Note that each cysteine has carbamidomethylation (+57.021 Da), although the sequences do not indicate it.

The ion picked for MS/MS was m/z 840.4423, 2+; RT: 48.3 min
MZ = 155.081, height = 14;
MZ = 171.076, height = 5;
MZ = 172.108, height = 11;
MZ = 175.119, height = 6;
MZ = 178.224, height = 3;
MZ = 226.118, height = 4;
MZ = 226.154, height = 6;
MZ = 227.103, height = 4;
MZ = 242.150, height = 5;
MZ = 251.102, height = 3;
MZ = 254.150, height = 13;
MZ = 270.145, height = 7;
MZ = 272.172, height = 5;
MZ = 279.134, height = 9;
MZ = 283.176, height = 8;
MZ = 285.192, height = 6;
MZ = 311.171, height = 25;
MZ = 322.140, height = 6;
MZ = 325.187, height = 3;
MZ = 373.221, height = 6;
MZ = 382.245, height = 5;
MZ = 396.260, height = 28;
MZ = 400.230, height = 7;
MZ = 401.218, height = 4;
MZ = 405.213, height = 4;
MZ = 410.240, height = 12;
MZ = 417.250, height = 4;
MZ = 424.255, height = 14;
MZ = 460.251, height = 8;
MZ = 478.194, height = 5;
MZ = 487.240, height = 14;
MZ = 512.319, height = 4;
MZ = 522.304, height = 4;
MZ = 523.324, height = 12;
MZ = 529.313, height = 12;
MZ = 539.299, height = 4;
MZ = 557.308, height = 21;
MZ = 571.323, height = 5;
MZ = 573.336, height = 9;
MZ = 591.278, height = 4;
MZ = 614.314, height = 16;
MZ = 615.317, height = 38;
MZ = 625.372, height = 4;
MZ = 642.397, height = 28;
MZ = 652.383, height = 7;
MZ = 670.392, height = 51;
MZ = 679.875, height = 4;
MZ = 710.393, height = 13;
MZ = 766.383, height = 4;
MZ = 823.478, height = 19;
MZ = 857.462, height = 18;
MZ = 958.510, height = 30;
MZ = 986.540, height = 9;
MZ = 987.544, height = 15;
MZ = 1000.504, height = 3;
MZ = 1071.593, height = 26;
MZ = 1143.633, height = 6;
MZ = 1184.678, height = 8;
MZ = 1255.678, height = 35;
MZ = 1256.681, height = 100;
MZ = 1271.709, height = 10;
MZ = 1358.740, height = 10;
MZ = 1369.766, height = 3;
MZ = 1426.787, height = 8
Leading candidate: SAYSSLLTFHLSTPR, 99%
Mods: none | Monoisotopic mass: 1678.8679 Da | Precursor mass error: +1.3 ppm | Explained intensity: 21% | Bond coverage: 12 of 14 | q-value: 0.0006 | Taxon: Homo sapiens | Specificity: one end was not made by the enzyme | Order not fixed by the main ion series: S1-Y3
Marked peaks: 175.119 -> y(1) | 272.172 -> y(2) | 373.221 -> y(3) | 460.251 -> y(4) | 573.336 -> y(5) | 710.393 -> y(6) | 857.462 -> y(7) | 958.510 -> y(8) | 1071.593 -> y(9) | 1184.678 -> y(10) | 1271.709 -> y(11) | 1358.740 -> y(12) | 679.875 -> y(12)^2 | 322.140 -> b(3) | 478.194 -> b(5)-H2O | 591.278 -> b(6)-H2O

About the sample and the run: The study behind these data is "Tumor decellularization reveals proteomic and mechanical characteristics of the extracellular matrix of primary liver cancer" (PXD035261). The sample originates from Homo sapiens. Decellularized ECM scaffolds homogenized, reduced (DTT), alkylated (CAA), deglycosylated (PNGase F), trypsin digested in SDC, C18 stage-tip desalted; nanoLC-MS/MS on ReproSil C18, 90 min gradient, Orbitrap Fusion Lumos, positive mode, DDA with HCD. The digest was prepared with trypsin. Tandem mass spectra were obtained on Orbitrap Fusion Lumos by means of HCD fragmentation.